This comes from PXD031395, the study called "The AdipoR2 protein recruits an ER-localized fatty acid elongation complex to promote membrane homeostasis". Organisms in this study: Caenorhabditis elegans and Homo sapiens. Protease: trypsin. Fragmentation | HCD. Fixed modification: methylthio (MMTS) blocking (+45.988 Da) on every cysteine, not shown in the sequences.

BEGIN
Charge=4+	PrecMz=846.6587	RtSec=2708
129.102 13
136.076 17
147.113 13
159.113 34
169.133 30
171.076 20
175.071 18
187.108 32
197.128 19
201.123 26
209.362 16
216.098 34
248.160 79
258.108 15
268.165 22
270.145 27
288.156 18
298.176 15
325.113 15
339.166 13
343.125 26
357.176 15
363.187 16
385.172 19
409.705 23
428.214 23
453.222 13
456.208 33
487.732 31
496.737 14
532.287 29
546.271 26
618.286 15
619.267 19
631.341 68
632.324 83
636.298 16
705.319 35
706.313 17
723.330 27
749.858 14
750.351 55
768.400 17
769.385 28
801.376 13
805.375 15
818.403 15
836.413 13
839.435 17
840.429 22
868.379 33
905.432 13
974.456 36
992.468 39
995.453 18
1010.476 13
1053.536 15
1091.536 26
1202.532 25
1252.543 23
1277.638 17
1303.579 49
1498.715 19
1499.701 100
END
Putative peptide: QSSGLYSLSSVVSVTSSSQPVTCNVAHPATN[Deamidated]TK (very likely, 85%); else QSSGLYSLSSVVSVTSSSQPVTCN[Deamidated]VAHPATNTK (long shot, 10%)
Modifications: deamidation on N31 | Formula: C141H231N39O53S2 | Theoretical neutral mass: 3382.6021 Da | Precursor mass error: +1.1 ppm | Explained intensity: 67% | Measured neutral mass: 3382.606 Da | Order not fixed by the main ion series: Q1-S2, S3-Y6, V11-V14, T15-Q19, P20-V21, N24-A26, P28-T30
Peak assignments, taking the likeliest candidate: 129.102 is y1-H2O | 136.076 is Y immonium | 147.113 is y1 | 159.113 is SV-CO internal | 169.133 is PV-CO internal | 175.071 is SS internal | 187.108 is SV internal | 197.128 is PV internal | 201.123 is SL internal | 216.098 is b2 | 248.160 is y2 | 270.145 is PAT internal | 288.156 is SLS internal | 298.176 is PVT internal | 343.125 is b4-NH3 | 363.187 is y3 | 385.172 is PATN[Deamidated] internal | 456.208 is b5-NH3 | 618.286 is b6-H2O | 619.267 is b6-NH3 | 632.324 is y6 | 636.298 is b6 | 705.319 is b7-H2O | 723.330 is b7 | 750.351 is y14++ | 769.385 is y7 | 805.375 is y15-H2O++ | 818.403 is b8-H2O | 836.413 is b8 | 905.432 is b9-H2O | 992.468 is b10-H2O | 995.453 is y19++ | 1010.476 is b10 | 1053.536 is y10 | 1091.536 is b11-H2O | 1202.532 is y11 | 1277.638 is b13-H2O | 1303.579 is y12 | 1499.701 is y14